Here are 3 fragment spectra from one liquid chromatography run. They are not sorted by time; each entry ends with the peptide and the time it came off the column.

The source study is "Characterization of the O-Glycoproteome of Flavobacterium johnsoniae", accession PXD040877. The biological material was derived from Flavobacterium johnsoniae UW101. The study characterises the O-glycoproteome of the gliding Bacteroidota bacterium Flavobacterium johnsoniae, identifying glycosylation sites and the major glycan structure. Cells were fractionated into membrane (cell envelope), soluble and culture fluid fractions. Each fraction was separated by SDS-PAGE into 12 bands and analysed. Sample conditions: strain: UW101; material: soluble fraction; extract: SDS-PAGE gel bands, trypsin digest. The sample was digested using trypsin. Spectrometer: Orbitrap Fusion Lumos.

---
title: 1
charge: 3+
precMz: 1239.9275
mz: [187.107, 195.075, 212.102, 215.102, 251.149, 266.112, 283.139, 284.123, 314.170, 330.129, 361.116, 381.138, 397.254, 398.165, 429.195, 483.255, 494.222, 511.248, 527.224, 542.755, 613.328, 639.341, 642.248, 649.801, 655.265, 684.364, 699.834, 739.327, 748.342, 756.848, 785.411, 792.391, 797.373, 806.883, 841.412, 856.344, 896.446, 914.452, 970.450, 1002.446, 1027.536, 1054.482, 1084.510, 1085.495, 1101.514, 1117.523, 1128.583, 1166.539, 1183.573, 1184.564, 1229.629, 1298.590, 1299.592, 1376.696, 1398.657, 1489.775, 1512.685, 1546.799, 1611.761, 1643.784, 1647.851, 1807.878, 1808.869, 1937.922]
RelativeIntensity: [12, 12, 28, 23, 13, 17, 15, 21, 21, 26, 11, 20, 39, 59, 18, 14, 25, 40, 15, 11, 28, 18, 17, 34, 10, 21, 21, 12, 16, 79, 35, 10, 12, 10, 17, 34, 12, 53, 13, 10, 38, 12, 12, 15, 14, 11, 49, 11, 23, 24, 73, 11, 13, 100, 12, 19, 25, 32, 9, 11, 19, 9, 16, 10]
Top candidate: NPADLKW(ox)NEVDVDVVAEC(cam)TGIFTTIETASEHLK - 90%
Ion assignments: {"internal VD-CO": 187.107, "b2-NH3": 195.075, "b2": 212.102, "internal VD": 215.102, "internal HL": 251.149, "b3-NH3": 266.112, "b3": 283.139, "internal PAD": 284.123, "internal VDV": 314.170, "internal DVD": 330.129, "internal AEC(cam)": 361.116, "b4-NH3": 381.138, "y3": 397.254, "b4": 398.165, "internal VDVD": 429.195, "a5": 483.255, "b5-NH3": 494.222, "b5": 511.248, "b9^2": 542.755, "y5": 613.328, "b6": 639.341, "b11^2": 649.801, "y6": 684.364, "b13-NH3^2": 748.342, "b13^2": 756.848, "y7": 785.411, "b14-H2O^2": 797.373, "b7": 841.412, "y8-H2O": 896.446, "y8": 914.452, "y9": 1027.536, "b9": 1084.510, "y10": 1128.583, "b10-NH3": 1166.539, "b10": 1183.573, "y11": 1229.629, "b11": 1298.590, "b11 iso1": 1299.592, "y12": 1376.696, "y13": 1489.775, "b13": 1512.685, "y14": 1546.799, "b14": 1611.761, "y15": 1647.851, "y16": 1807.878, "y16 iso1": 1808.869}
Retention time: 46.2 min

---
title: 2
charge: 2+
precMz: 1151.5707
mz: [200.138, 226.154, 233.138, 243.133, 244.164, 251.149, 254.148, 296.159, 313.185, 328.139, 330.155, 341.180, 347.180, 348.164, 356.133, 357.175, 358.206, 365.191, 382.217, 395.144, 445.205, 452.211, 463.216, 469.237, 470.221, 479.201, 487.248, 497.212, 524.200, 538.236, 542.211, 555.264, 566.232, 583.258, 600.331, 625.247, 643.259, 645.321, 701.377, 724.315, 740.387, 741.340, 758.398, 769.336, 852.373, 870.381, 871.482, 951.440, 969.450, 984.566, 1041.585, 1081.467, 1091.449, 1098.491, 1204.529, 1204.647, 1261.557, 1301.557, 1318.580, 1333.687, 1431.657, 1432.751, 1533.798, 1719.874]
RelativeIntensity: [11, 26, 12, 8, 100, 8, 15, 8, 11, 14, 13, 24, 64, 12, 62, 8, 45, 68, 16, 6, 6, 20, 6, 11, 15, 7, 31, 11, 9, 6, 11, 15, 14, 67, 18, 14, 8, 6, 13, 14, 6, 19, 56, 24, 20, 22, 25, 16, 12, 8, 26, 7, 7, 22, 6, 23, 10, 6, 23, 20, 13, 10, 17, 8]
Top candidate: NLHW(diox)WTVEYGLIGTIENPK - 90%
Ion assignments: {"a2": 200.138, "y2-H2O": 226.154, "internal IE": 243.133, "y2": 244.164, "internal LH": 251.149, "internal HW(diox)-CO": 328.139, "y3-NH3": 341.180, "b3-H2O": 347.180, "b3-NH3": 348.164, "internal HW(diox)": 356.133, "internal IEN": 357.175, "y3": 358.206, "b3": 365.191, "internal EYGL": 463.216, "y4-H2O": 469.237, "y4-NH3": 470.221, "y4": 487.248, "internal HW(diox)W": 542.211, "a4": 555.264, "b4-NH3": 566.232, "b4": 583.258, "y5": 600.331, "internal HW(diox)WT": 643.259, "y6": 701.377, "y7-H2O": 740.387, "a5": 741.340, "y7": 758.398, "b5": 769.336, "b6-H2O": 852.373, "b6": 870.381, "y8": 871.482, "b7-H2O": 951.440, "b7": 969.450, "y9": 984.566, "y10": 1041.585, "b8-NH3": 1081.467, "b8": 1098.491, "y11": 1204.647, "b9": 1261.557, "b10-NH3": 1301.557, "b10": 1318.580, "y12": 1333.687, "b11": 1431.657, "y13": 1432.751, "y14": 1533.798, "y15": 1719.874}
Retention time: 40.3 min

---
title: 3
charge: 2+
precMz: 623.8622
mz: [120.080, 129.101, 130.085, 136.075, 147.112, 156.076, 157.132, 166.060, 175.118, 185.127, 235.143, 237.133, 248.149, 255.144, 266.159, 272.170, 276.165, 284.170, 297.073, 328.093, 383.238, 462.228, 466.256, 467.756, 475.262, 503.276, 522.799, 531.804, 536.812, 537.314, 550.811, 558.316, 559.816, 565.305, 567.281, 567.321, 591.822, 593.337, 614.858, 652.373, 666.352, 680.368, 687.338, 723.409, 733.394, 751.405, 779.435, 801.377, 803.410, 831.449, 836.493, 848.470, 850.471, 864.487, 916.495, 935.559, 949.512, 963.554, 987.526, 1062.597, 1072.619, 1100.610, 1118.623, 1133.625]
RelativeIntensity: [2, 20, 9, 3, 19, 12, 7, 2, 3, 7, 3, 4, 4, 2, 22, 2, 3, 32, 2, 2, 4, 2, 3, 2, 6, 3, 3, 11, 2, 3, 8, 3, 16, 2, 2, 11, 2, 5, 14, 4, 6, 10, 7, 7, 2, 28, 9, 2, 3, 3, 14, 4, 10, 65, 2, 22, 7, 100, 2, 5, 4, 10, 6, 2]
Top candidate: LALTH(cam)SALVHK - 90%
Ion assignments: {"y1-H2O": 129.101, "y1-NH3": 130.085, "y1": 147.112, "a2": 157.132, "b2": 185.127, "internal VH": 237.133, "y2-H2O": 266.159, "y2": 284.170, "y3": 383.238, "y8-H2O^2": 466.256, "y8^2": 475.262, "y9-H2O^2": 522.799, "y9^2": 531.804, "b10^2": 550.811, "y10-H2O^2": 558.316, "y10^2": 567.321, "b5": 593.337, "precursor-H2O^2": 614.858, "a6": 652.373, "b6": 680.368, "a7": 723.409, "b7-H2O": 733.394, "b7": 751.405, "y7-NH3": 831.449, "a8": 836.493, "y7": 848.470, "b8": 864.487, "a9": 935.559, "y8": 949.512, "b9": 963.554, "y9": 1062.597, "a10": 1072.619, "b10": 1100.610, "y10": 1133.625}
Retention time: 23.0 min